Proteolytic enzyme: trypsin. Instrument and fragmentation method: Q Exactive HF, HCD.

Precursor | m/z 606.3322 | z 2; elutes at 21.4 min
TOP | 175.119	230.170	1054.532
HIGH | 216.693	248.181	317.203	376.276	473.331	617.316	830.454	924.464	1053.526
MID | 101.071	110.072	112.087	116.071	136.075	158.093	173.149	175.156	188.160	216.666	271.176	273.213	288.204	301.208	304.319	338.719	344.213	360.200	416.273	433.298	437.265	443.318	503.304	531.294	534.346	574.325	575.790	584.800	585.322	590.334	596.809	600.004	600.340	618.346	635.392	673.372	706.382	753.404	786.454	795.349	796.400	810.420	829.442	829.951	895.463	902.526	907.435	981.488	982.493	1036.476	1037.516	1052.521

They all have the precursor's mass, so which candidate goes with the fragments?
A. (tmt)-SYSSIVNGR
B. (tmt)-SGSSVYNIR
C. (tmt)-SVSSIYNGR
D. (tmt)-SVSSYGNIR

Best fit: D
Looking at matched b and y ions, we get 3 for A, 6 for B, 7 for C and 11 for D.

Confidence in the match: 99%
Peak assignments:
- 175.119: y1
- 288.204: y2
- 796.400: y7
- 895.463: y8
- 317.203: b1
- 416.273: b2
- 503.304: b3
- 590.334: b4
- 753.404: b5
- 810.420: b6
- 924.464: b7
- 158.093: y1-NH3
- 271.176: y2-NH3
- 907.435: b7-NH3
- 112.087: immonium R-NH3
- 136.075: immonium Y
- 230.170: intact tag